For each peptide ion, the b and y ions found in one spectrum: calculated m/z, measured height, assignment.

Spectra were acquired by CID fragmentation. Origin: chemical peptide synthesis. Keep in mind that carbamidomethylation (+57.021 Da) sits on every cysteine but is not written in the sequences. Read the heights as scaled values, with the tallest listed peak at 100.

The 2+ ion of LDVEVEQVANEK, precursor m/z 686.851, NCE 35
    m=229.118;h=8 b2
    m=276.155;h=8 y2
    m=328.187;h=14 b3
    m=344.685;h=4 y6++
    m=390.198;h=76 y3
    m=457.229;h=23 b4
    m=458.740;h=3 y8++
    m=461.235;h=54 y4
    m=523.262;h=1 y9++
    m=556.298;h=36 b5
    m=560.304;h=30 y5
    m=572.796;h=40 y10++
    m=813.399;h=21 b7
    m=817.405;h=100 y7
    m=912.467;h=45 b8
    m=916.473;h=61 y8
    m=983.504;h=86 b9
    m=1045.516;h=42 y9
    m=1097.547;h=15 b10
    m=1144.584;h=15 y10
    m=1226.590;h=11 b11
    m=1259.611;h=2 y11

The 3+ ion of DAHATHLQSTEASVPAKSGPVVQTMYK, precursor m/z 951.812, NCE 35
    m=310.176;h=9 y2
    m=324.130;h=3 b3
    m=335.665;h=3 y5++
    m=385.199;h=3 y6++
    m=395.167;h=7 b4
    m=434.733;h=1 y7++
    m=437.712;h=3 b8++
    m=441.217;h=7 y3
    m=481.228;h=4 b9++
    m=483.260;h=9 y8++
    m=496.215;h=10 b5
    m=531.752;h=7 b10++
    m=542.264;h=10 y4
    m=555.287;h=3 y10++
    m=596.273;h=16 b11++
    m=619.334;h=13 y11++
    m=631.792;h=26 b12++
    m=633.274;h=18 b6
    m=654.853;h=4 y12++
    m=670.323;h=13 y5
    m=675.308;h=21 b13++
    m=703.379;h=65 y13++
    m=724.842;h=16 b14++
    m=746.358;h=13 b7
    m=752.913;h=24 y14++
    m=769.391;h=13 y6
    m=773.368;h=12 b15++
    m=796.429;h=10 y15++
    m=808.887;h=15 b16++
    m=831.948;h=16 y16++
    m=868.460;h=4 y7
    m=872.934;h=10 b17++
    m=874.417;h=26 b8
    m=896.469;h=72 y17++
    m=916.450;h=38 b18++
    m=944.961;h=6 b19++
    m=946.993;h=3 y18++
    m=961.449;h=6 b9
    m=965.512;h=28 y8
    m=990.509;h=16 y19++
    m=993.487;h=6 b20++
    m=1022.534;h=38 y9
    m=1043.022;h=9 b21++
    m=1054.538;h=19 y20++
    m=1062.496;h=4 b10
    m=1092.556;h=26 b22++
    m=1109.566;h=54 y10
    m=1111.080;h=49 y21++
    m=1156.585;h=7 b23++
    m=1179.610;h=44 y22++
    m=1191.539;h=10 b11
    m=1207.109;h=6 b24++
    m=1230.134;h=59 y23++
    m=1237.661;h=12 y11
    m=1262.576;h=25 b12
    m=1265.652;h=49 y24++
    m=1272.629;h=6 b25++
    m=1308.698;h=4 y12
    m=1334.182;h=9 y25++
    m=1349.608;h=7 b13
    m=1354.161;h=10 b26++
    m=1369.700;h=3 y26++
    m=1405.751;h=100 y13
    m=1448.676;h=38 b14
    m=1504.819;h=7 y14
    m=1591.851;h=1 y15
    m=1616.766;h=3 b16

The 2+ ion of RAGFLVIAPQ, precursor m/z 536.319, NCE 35
    m=244.129;h=65 y2
    m=315.166;h=24 y3
    m=379.240;h=2 b7++
    m=414.758;h=6 b8++
    m=428.250;h=6 y4
    m=463.285;h=4 b9++
    m=527.319;h=6 y5
    m=545.319;h=3 b5
    m=644.388;h=11 b6
    m=757.472;h=33 b7
    m=828.509;h=100 b8
    m=925.562;h=2 b9

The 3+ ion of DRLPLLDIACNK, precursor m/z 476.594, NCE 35
    m=241.640;h=12 b4++
    m=246.615;h=2 y4++
    m=261.156;h=5 y2
    m=272.135;h=2 b2
    m=298.182;h=2 b5++
    m=303.157;h=18 y5++
    m=354.724;h=46 b6++
    m=360.671;h=24 y6++
    m=385.219;h=6 b3
    m=412.237;h=39 b7++
    m=417.213;h=19 y7++
    m=421.186;h=29 y3
    m=468.779;h=100 b8++
    m=492.223;h=93 y4
    m=504.298;h=44 b9++
    m=522.281;h=2 y9++
    m=578.823;h=4 y10++
    m=584.313;h=6 b10++
    m=595.356;h=38 b5
    m=605.308;h=19 y5
    m=641.335;h=6 b11++
    m=708.440;h=23 b6
    m=720.334;h=36 y6
    m=823.467;h=32 b7
    m=833.419;h=2 y7
    m=936.551;h=1 b8

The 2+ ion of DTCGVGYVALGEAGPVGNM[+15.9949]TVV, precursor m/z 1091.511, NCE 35
    m=465.238;h=1 y4
    m=533.202;h=13 b5
    m=579.281;h=2 y5
    m=590.224;h=2 b6
    m=636.302;h=10 y6
    m=735.371;h=10 y7
    m=753.287;h=14 b7
    m=832.423;h=22 y8
    m=852.356;h=46 b8
    m=889.445;h=57 y9
    m=923.393;h=32 b9
    m=960.482;h=38 y10
    m=1036.477;h=100 b10
    m=1146.546;h=96 y12
    m=1222.541;h=32 b12
    m=1259.630;h=33 y13
    m=1293.578;h=52 b13
    m=1330.667;h=56 y14
    m=1350.599;h=23 b14
    m=1429.736;h=19 y15
    m=1546.721;h=29 b16
    m=1592.799;h=2 y16
    m=1603.742;h=2 b17
    m=1649.820;h=14 y17
    m=1717.785;h=2 b18
    m=1864.820;h=1 b19

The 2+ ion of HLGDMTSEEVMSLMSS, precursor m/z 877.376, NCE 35
    m=324.122;h=6 y3
    m=423.199;h=2 b4
    m=437.206;h=3 y4
    m=524.238;h=10 y5
    m=550.240;h=3 b10++
    m=554.239;h=5 b5
    m=615.760;h=4 b11++
    m=655.279;h=17 y6
    m=659.276;h=13 b12++
    m=715.818;h=27 b13++
    m=742.319;h=5 b7
    m=754.347;h=17 y7
    m=781.338;h=99 b14++
    m=824.854;h=100 b15++
    m=1000.404;h=10 b9
    m=1099.472;h=28 b10
    m=1200.512;h=2 y11
    m=1230.513;h=25 b11
    m=1317.545;h=11 b12
    m=1430.629;h=20 b13
    m=1561.670;h=4 b14

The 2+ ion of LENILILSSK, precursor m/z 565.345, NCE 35
    m=234.145;h=5 y2
    m=243.134;h=28 b2
    m=321.177;h=34 y3
    m=357.177;h=21 b3
    m=434.261;h=37 y4
    m=444.282;h=2 y8++
    m=470.261;h=32 b4
    m=508.803;h=2 y9++
    m=547.345;h=48 y5
    m=583.345;h=17 b5
    m=660.429;h=86 y6
    m=696.429;h=21 b6
    m=773.513;h=18 y7
    m=809.513;h=21 b7
    m=887.556;h=100 y8
    m=896.545;h=5 b8
    m=1016.599;h=6 y9

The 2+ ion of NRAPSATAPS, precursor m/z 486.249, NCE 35
    m=203.103;h=62 y2
    m=271.151;h=2 b2
    m=274.140;h=5 y3
    m=342.188;h=3 b3
    m=375.187;h=2 y4
    m=385.201;h=9 b8++
    m=429.227;h=1 y9++
    m=433.728;h=10 b9++
    m=597.310;h=3 b6
    m=630.309;h=3 y7
    m=698.358;h=9 b7
    m=701.346;h=2 y8
    m=769.395;h=100 b8

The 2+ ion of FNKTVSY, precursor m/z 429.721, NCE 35
    m=182.081;h=100 y1
    m=262.119;h=38 b2
    m=269.113;h=90 y2
    m=295.668;h=3 b5++
    m=339.184;h=13 b6++
    m=356.187;h=6 y6++
    m=368.182;h=5 y3
    m=390.214;h=10 b3
    m=469.229;h=6 y4
    m=491.261;h=6 b4
    m=590.330;h=56 b5
    m=597.324;h=87 y5
    m=677.362;h=92 b6
    m=711.367;h=30 y6

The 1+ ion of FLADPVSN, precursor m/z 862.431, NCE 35
    m=261.160;h=1 b2
    m=416.214;h=85 y4
    m=447.224;h=16 b4
    m=531.241;h=20 y5
    m=544.277;h=8 b5
    m=602.278;h=14 y6
    m=643.345;h=100 b6
    m=715.362;h=5 y7
    m=730.377;h=99 b7

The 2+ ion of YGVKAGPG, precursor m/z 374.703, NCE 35
    m=173.092;h=10 y2
    m=221.092;h=63 b2
    m=230.114;h=3 y3
    m=264.661;h=4 y6++
    m=301.151;h=6 y4
    m=320.160;h=20 b3
    m=337.187;h=8 b7++
    m=429.246;h=72 y5
    m=448.255;h=3 b4
    m=519.293;h=3 b5
    m=528.314;h=99 y6
    m=576.314;h=9 b6
    m=585.336;h=100 y7

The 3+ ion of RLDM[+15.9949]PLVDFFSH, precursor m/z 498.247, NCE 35
    m=156.077;h=4 y1
    m=243.109;h=3 y2
    m=269.126;h=2 y4++
    m=270.192;h=1 b2
    m=315.157;h=7 b5++
    m=326.640;h=3 y5++
    m=371.699;h=31 b6++
    m=376.174;h=25 y6++
    m=385.219;h=7 b3
    m=390.177;h=12 y3
    m=421.234;h=100 b7++
    m=432.716;h=3 y7++
    m=478.747;h=35 b8++
    m=481.243;h=20 y8++
    m=532.255;h=5 b4
    m=537.246;h=13 y4
    m=552.281;h=22 b9++
    m=554.760;h=2 y9++
    m=612.274;h=3 y10++
    m=625.816;h=5 b10++
    m=629.308;h=11 b5
    m=652.273;h=54 y5
    m=668.816;h=8 y11++
    m=669.332;h=9 b11++
    m=742.392;h=29 b6
    m=751.341;h=25 y6
    m=841.460;h=2 b7
    m=956.487;h=2 b8